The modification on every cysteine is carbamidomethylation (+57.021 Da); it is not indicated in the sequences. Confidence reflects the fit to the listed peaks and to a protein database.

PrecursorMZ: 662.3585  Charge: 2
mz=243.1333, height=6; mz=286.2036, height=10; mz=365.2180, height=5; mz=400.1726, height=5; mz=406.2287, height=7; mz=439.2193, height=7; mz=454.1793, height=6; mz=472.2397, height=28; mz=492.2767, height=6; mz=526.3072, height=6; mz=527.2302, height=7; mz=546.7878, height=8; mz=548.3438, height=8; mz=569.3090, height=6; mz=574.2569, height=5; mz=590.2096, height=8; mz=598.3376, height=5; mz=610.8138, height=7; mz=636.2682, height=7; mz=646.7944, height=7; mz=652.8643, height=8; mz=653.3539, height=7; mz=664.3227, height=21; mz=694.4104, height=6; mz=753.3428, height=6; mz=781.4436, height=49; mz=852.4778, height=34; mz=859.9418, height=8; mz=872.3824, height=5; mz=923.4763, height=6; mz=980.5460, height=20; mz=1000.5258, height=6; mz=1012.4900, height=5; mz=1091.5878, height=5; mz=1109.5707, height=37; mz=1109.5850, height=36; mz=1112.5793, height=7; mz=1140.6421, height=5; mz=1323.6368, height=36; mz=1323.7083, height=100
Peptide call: TIEQASFSK(lac)LK
P(correct): 70%
Could also be: TIEQASFSKLK(lac) - 20%
Source protein: UbiE1 (Tmt1a, Q1XG79)
Residues: 211-221
Taxon: Mus musculus
Fragment assignments (best match):
mz=243.1333, height=6, ann=n/a; mz=286.2036, height=10, ann=n/a; mz=365.2180, height=5, ann=n/a; mz=400.1726, height=5, ann=n/a; mz=406.2287, height=7, ann=n/a; mz=439.2193, height=7, ann=n/a; mz=454.1793, height=6, ann=n/a; mz=472.2397, height=28, ann=b4; mz=492.2767, height=6, ann=n/a; mz=526.3072, height=6, ann=n/a; mz=527.2302, height=7, ann=n/a; mz=546.7878, height=8, ann=y9-NH3++; mz=548.3438, height=8, ann=n/a; mz=569.3090, height=6, ann=n/a; mz=574.2569, height=5, ann=n/a; mz=590.2096, height=8, ann=n/a; mz=598.3376, height=5, ann=n/a; mz=610.8138, height=7, ann=n/a; mz=636.2682, height=7, ann=n/a; mz=646.7944, height=7, ann=n/a; mz=652.8643, height=8, ann=n/a; mz=653.3539, height=7, ann=p-H2O++; mz=664.3227, height=21, ann=n/a; mz=694.4104, height=6, ann=y5; mz=753.3428, height=6, ann=n/a; mz=781.4436, height=49, ann=y6; mz=852.4778, height=34, ann=y7; mz=859.9418, height=8, ann=n/a; mz=872.3824, height=5, ann=n/a; mz=923.4763, height=6, ann=n/a; mz=980.5460, height=20, ann=y8; mz=1000.5258, height=6, ann=n/a; mz=1012.4900, height=5, ann=n/a; mz=1091.5878, height=5, ann=y9-H2O; mz=1109.5707, height=37, ann=n/a; mz=1109.5850, height=36, ann=y9; mz=1112.5793, height=7, ann=n/a; mz=1140.6421, height=5, ann=n/a; mz=1323.6368, height=36, ann=n/a; mz=1323.7083, height=100, ann=p

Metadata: The sample was obtained from Mus musculus. Sample conditions: material: kidney. The peptides come from proteins digested with trypsin. Data acquired on timsTOF Pro. Fragment peaks have been charge-reduced to 1+ wherever their charge could be determined.